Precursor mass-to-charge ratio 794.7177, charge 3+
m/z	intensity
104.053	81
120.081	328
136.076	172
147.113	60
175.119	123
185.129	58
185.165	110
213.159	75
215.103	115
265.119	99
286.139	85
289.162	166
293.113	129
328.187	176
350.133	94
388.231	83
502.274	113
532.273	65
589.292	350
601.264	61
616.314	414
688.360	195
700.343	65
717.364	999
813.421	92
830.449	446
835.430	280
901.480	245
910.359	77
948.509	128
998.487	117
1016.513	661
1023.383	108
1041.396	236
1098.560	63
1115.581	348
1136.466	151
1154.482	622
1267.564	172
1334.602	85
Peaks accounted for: 175.119 [y1+], 289.162 [y2+], 388.231 [y3+], 502.274 [y4+], 616.314 [y5+], 717.364 [y6+], 830.449 [y7+], 901.480 [y8+], 1016.513 [y9+], 1115.581 [y10+], 293.113 [b2+], 350.133 [b3+], 910.359 [b9+], 1041.396 [b10+], 1154.482 [b11+], 1267.564 [b12+], 700.343 [y6-NH3+], 813.421 [y7-NH3+], 1098.560 [y10-NH3+], 1023.383 [b10-H2O+], 1136.466 [b11-H2O+], 265.119 [a2+], 185.129 [int AL], 185.165 [int IV-CO], 213.159 [int IV], 215.103 [int VD], 286.139 [int VDA], 328.187 [int IVD], 601.264 [int PN[Deamidated]GSMI], 104.053 [Imm-M], 120.081 [Imm-F], 136.076 [Imm-Y]
Sequences that fit:
1. YEGFGPN[Deamidated]GSMIIVDALTNNVNR (90%)
Modified residues: deamidation on N7
Elemental formula: C103H160N28O35S
Theoretical neutral mass: 2381.1322 Da
Bonds covered: 15 of 21
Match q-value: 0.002
Species: Bacillus subtilis
Neutral mass: 2381.131 Da
Residues the ladder does not order: Y1-E2, F4-S9

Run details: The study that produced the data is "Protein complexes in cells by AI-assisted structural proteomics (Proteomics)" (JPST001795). The sample was prepared from Bacillus subtilis subsp. subtilis str. 168. Recorded for this sample: strain: 168. Digestion protease: trypsin. Instrument of acquisition: Q Exactive.